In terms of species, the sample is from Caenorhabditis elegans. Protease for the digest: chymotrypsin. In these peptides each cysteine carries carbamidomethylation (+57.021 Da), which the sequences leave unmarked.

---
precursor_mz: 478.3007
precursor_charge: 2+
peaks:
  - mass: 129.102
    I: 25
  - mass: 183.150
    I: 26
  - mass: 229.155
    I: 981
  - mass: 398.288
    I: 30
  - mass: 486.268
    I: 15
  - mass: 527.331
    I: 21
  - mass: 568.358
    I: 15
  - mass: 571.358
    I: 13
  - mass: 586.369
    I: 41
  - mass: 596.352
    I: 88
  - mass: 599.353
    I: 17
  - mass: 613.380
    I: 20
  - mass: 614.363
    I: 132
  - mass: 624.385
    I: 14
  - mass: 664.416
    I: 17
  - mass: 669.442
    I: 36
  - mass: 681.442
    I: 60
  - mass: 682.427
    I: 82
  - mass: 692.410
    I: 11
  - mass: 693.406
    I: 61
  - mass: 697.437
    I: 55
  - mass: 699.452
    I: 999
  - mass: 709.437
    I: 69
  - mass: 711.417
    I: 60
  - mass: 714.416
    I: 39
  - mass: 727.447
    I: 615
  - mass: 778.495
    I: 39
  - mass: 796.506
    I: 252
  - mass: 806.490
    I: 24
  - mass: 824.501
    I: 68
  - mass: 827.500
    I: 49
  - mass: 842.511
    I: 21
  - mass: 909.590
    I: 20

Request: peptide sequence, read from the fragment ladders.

Precursor record: m/z 478.3007 | charge 2+ | neutral mass 954.587 Da.

y ions in order from the C-terminus, measured from water plus a proton (19.018):
y2 229.155: +210.137 = possibly L/I + P (order not shown)
y(n) 714.416: +485.261 = unidentified residues
y(n) 827.500: +113.084 = L/I
Taking the last y ion from MH+ leaves 128.09 = K

In the b series, reading runs from the N-terminus and begins at a proton (1.007):
b(n) 398.288: +397.281 = unidentified residues
b(n) 527.331: +129.043 = E
b(n) 614.363: +87.032 = S
b(n) 727.447: +113.084 = L/I
b(n) 824.501: +97.054 = P
From the final b ion to the full peptide (MH+, water subtracted): 113.08 = L/I

Joining the ladders at b 398.288 and y 714.416: 156.10 = R

The matched peptide is KLRESLPL, calculated mass 954.586 Da. The steps do not tell L from I, so the letters chosen there are not shown by the ladders.

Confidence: 99%
Labelled peaks: y(2) (229.155), y(6) (714.416), y(7) (827.500), b(3) (398.288), b(4) (527.331), b(5) (614.363), b(6) (727.447), b(7) (824.501), b(5)-H2O (596.352), b(6)-H2O (709.437), b(7)-H2O (806.490), a(5) (586.369), a(6) (699.452), a(7) (796.506), int(LRES) (486.268)